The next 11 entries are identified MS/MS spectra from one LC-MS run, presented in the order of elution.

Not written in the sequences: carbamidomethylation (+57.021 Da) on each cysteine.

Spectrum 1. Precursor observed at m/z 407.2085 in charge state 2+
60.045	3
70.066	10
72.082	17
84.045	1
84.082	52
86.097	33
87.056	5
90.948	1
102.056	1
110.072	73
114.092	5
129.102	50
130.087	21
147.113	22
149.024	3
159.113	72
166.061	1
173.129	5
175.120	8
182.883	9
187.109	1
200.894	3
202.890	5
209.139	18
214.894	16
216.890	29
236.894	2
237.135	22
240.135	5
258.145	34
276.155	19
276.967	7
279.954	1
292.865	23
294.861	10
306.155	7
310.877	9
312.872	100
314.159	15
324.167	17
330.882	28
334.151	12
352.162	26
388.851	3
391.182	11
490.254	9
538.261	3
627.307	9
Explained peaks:
60.045  a1
72.082  immonium V
84.045  immonium E-H2O
84.082  immonium K-NH3
102.056  immonium E
110.072  immonium H
129.102  y1-H2O
130.087  y1-NH3
147.113  y1
159.113  a2
187.109  b2
209.139  VH-CO internal
237.135  VH internal
258.145  y2-H2O
276.155  y2
306.155  b3-H2O
314.159  y5(2+)
324.167  b3
352.162  HVD internal
391.182  y3
490.254  y4
538.261  b5
627.307  y5
Proposed sequence: SVHVDEK
Match confidence: almost certain

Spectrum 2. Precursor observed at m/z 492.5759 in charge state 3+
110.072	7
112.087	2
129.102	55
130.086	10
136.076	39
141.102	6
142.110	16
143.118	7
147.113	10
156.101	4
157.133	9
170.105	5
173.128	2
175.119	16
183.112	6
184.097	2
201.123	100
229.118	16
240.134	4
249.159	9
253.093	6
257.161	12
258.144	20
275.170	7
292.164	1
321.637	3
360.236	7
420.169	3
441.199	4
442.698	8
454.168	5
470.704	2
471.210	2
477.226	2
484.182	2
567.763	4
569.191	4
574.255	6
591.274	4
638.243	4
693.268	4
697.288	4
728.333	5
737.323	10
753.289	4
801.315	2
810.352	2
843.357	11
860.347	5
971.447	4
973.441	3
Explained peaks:
110.072  immonium H
129.102  y1-H2O
130.086  y1-NH3
136.076  immonium Y
147.113  y1
201.123  a2
229.118  b2
253.093  DH internal
257.161  y2-H2O
258.144  y2-NH3
275.170  y2
292.164  YK internal
454.168  DHNS internal
477.226  y4
567.763  y9(2+)
574.255  y5-NH3
591.274  y5
728.333  y6
843.357  y7
971.447  y8
Proposed sequence: DLLYKDHNSDQK
Match confidence: almost certain

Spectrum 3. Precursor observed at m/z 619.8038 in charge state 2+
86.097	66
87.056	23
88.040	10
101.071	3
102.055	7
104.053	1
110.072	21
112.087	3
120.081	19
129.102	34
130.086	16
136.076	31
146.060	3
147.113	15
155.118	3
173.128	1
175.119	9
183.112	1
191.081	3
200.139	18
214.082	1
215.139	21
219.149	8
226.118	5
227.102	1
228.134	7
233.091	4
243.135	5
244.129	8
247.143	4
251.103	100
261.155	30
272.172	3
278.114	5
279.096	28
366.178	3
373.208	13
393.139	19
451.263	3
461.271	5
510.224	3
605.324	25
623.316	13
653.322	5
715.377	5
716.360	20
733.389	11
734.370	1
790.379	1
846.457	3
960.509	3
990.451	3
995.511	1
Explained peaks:
86.097  immonium L/I
87.056  immonium N
88.040  a1
101.071  immonium Q
129.102  y1-H2O
130.086  y1-NH3
136.076  immonium Y
147.113  y1
200.139  NI-CO internal
228.134  NI internal
244.129  y2-NH3
251.103  a2
261.155  y2
278.114  YN internal
279.096  b2
393.139  b3
461.271  y4
605.324  y6
715.377  y7-H2O
716.360  y7-NH3
733.389  y7
846.457  y8
960.509  y9
Proposed sequence: DYNIQGSSINK
Match confidence: almost certain

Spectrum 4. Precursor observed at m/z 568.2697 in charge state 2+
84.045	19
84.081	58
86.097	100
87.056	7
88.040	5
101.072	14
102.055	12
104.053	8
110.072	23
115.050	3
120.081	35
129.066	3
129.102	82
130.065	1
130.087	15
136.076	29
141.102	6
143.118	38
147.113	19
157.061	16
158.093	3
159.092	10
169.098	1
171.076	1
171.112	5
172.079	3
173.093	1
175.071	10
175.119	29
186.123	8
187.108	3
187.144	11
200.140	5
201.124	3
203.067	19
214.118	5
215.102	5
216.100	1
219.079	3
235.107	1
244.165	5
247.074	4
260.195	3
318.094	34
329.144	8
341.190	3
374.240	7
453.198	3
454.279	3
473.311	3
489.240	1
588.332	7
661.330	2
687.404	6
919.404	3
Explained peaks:
84.081  immonium K-NH3
86.097  immonium L/I
87.056  immonium N
88.040  immonium D
104.053  immonium M
129.102  y1-H2O
130.087  y1-NH3
147.113  y1
175.071  a2
203.067  b2
260.195  y2
318.094  b3
329.144  DVN internal
374.240  y3
473.311  y4
588.332  y5
687.404  y6
Proposed sequence: SDDMVDVNLK
Match confidence: almost certain

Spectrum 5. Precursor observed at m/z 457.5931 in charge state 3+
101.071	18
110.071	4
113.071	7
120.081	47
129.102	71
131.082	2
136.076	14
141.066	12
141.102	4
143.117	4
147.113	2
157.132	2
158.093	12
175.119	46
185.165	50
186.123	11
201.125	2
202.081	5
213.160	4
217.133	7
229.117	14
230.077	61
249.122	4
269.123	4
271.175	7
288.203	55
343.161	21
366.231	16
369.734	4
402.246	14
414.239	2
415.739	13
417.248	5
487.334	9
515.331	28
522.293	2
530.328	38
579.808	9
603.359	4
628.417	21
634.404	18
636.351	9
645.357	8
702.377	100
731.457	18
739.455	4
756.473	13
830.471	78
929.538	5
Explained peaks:
158.093  y1-NH3
175.119  y1
185.165  a2
186.123  KG internal
201.125  LD-CO internal
202.081  DN-CO internal
213.160  b2
229.117  LD internal
230.077  DN internal
271.175  y2-NH3
288.203  y2
343.161  LDN internal
415.739  y7(2+)
417.248  y3
522.293  y9(2+)
530.328  y4
579.808  y10(2+)
636.351  y11(2+)
645.357  y5
702.377  y6
830.471  y7
929.538  y8
Proposed sequence: VLDNVKGDIELR
Match confidence: almost certain

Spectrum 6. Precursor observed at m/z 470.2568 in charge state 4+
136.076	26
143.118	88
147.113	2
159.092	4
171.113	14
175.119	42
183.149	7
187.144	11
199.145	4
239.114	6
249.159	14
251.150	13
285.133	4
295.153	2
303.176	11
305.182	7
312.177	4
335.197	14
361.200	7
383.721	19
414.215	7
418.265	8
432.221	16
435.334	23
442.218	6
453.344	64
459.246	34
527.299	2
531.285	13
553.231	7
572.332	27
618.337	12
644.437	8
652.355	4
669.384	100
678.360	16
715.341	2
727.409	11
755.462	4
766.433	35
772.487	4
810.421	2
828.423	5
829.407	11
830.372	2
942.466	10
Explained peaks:
136.076  immonium Y
143.118  a2
171.113  b2
175.119  y1
239.114  HT internal
251.150  LH internal
285.133  FH internal
295.153  y2-NH3
312.177  y2
335.197  y5(2+)
383.721  y6(2+)
414.215  YLH internal
442.218  y3-NH3
459.246  y3
527.299  LYLH internal
572.332  y4
652.355  y5-NH3
669.384  y5
766.433  y6
Proposed sequence: GILYLHTEANPPIFHR
Match confidence: highly likely

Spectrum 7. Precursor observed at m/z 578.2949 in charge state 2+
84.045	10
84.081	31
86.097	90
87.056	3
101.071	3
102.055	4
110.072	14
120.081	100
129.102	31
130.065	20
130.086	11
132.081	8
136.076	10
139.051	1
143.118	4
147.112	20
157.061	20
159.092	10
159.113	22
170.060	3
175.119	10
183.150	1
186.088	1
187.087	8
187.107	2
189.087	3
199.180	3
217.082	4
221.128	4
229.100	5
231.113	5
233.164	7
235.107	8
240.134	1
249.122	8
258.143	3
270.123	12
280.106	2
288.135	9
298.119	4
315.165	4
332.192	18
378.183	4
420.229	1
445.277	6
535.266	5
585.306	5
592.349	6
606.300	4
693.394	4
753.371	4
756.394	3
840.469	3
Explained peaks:
84.045  immonium E-H2O
84.081  immonium K-NH3
86.097  immonium L/I
101.071  immonium Q
102.055  a1
120.081  immonium F
129.102  y1-H2O
130.086  y1-NH3
147.112  y1
159.092  immonium W
186.088  GQ internal
221.128  FT-CO internal
231.113  FT-H2O internal
249.122  FT internal
258.143  y2-NH3
288.135  a2
298.119  b2-H2O
315.165  y3-NH3
332.192  y3
445.277  y4
592.349  y5
693.394  y6
840.469  y7
Proposed sequence: EWFTFIGQK
Match confidence: almost certain

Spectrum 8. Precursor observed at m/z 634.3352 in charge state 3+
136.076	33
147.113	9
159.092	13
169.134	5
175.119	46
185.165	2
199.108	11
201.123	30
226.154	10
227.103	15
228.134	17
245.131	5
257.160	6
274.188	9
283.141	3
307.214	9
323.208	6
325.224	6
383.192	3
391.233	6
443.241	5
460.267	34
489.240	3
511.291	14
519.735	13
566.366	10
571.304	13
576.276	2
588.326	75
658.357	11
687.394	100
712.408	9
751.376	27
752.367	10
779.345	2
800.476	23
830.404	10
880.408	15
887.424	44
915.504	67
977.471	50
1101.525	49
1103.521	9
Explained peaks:
159.092  immonium W
175.119  y1
226.154  b2
228.134  VQ internal
257.160  y2-NH3
274.188  y2
307.214  b3-H2O
325.224  b3
383.192  PVGE internal
443.241  y3-NH3
460.267  y3
511.291  b5
571.304  y4-NH3
588.326  y4
658.357  b6
687.394  y5
751.376  y13-H2O(2+)
800.476  y6
830.404  b8
887.424  b9
915.504  y7
1101.525  b11
Proposed sequence: KPVGEFGDGVDIVQWVR
Match confidence: almost certain

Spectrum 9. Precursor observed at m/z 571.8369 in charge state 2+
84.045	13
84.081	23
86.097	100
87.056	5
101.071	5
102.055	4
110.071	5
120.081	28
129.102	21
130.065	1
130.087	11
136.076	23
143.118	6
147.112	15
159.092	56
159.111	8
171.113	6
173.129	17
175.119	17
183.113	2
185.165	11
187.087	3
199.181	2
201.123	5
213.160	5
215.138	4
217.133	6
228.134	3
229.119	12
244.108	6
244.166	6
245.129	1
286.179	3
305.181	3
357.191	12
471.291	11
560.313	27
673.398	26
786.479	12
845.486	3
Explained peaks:
84.045  immonium Q-NH3
86.097  immonium L/I
101.071  immonium Q
143.118  a2
159.092  immonium W
171.113  b2
173.129  LS-CO internal
175.119  y1
183.113  LS-H2O internal
201.123  LS internal
244.108  GW internal
357.191  b3
560.313  y5
673.398  y6
786.479  y7
Proposed sequence: LGWLIGLSQR
Match confidence: almost certain

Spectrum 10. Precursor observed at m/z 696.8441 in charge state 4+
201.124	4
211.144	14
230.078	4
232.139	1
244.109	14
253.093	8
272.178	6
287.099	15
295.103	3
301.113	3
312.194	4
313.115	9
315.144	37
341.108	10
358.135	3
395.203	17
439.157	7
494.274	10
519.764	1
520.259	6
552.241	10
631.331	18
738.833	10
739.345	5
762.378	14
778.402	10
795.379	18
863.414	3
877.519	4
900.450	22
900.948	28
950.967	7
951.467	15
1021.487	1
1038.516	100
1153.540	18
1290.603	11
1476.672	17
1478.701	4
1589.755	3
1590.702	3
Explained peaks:
201.124  VT internal
211.144  PI internal
230.078  ND internal
232.139  y2
244.109  GW internal
253.093  HD internal
287.099  GND internal
301.113  NDA internal
312.194  TPI internal
315.144  b3
358.135  GNDA internal
395.203  y3
439.157  GEHD internal
494.274  y4
519.764  y8(2+)
631.331  y5
738.833  y12(2+)
778.402  y6
795.379  y13(2+)
900.450  y15(2+)
900.948  y15(2+) isotope
950.967  y16(2+)
951.467  y16(2+) isotope
1021.487  y8-NH3
1038.516  y8
1153.540  y9
1290.603  y10
1476.672  y12
1589.755  y13
Proposed sequence: AGWIGNDAVTPIIGEHDPYFHVYGR
Match confidence: almost certain

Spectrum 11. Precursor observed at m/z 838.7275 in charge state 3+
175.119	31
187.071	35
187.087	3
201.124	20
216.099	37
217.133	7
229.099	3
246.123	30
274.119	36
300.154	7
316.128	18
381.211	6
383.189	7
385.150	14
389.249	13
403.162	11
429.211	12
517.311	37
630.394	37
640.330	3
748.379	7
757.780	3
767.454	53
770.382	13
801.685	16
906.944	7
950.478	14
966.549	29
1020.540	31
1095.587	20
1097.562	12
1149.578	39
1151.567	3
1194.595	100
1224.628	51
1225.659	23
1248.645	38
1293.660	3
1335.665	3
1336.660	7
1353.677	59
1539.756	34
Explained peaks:
175.119  y1
187.071  b2
201.124  LS internal
246.123  SW-CO internal
274.119  SW internal
300.154  b3
316.128  WE internal
385.150  SWE-H2O internal
389.249  y3
403.162  SWE internal
517.311  y4
630.394  y5
767.454  y6
770.382  y12(2+)
906.944  y14(2+)
966.549  y8
1095.587  y9
1224.628  y10
1335.665  y11-H2O
1336.660  y11-NH3
1353.677  y11
1539.756  y12
Proposed sequence: GELSWESWWEEEQAHIQTLR
Match confidence: almost certain

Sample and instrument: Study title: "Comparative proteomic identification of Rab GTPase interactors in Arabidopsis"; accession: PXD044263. Biological source: Arabidopsis thaliana. Sample conditions: strain: Col-0; material: roots; treatment: naphthyl acetic acid; dose: 5 µM; time: 3 days after treatment (17 days growth); medium: 0.3x Murashige and Skoog, 1% sucrose, liquid; extract: anti-GFP co-immunoprecipitation of crosslinked microsomes. The enzyme used for digestion was trypsin. Instrument for these spectra: Q Exactive.